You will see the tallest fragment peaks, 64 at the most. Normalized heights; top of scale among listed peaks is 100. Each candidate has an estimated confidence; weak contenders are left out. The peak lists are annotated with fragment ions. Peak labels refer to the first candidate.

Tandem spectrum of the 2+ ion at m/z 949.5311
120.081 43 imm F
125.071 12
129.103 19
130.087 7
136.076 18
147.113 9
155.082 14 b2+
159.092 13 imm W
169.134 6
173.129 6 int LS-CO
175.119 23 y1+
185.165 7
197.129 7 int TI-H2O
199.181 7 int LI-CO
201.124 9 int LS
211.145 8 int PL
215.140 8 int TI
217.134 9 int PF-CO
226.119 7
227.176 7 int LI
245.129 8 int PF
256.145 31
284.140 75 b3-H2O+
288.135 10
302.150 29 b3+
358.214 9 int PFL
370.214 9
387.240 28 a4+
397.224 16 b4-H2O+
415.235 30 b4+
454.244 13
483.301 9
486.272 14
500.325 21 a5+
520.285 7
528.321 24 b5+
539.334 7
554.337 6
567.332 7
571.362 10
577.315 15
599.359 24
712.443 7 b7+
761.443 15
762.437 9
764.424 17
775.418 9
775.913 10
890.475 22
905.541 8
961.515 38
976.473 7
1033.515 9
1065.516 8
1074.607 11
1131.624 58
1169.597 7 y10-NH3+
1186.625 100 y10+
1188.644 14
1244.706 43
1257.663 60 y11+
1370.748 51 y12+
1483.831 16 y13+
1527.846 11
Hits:
* GPFLIIAPLSTIANWER (confident)
Elemental formula: C90H140N22O23
Calculated monoisotopic mass: 1897.0462 Da
Backbone bonds with an ion: 7 of 16
Protein: Chromodomain-helicase-DNA-binding protein 9 (CHD9, Q3L8U1)
Location: 909-925
Organism: Homo sapiens
Observed mass: 1897.048 Da
Residues the ladder does not order: G1-P2, P8-E16

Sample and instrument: Organism: Homo sapiens. Sample conditions: run type: fraction series; strain: HEK293; material: cells; dose: 250 µg peptide; fraction: 05. Cleaved with trypsin. Spectra were acquired by HCD fragmentation.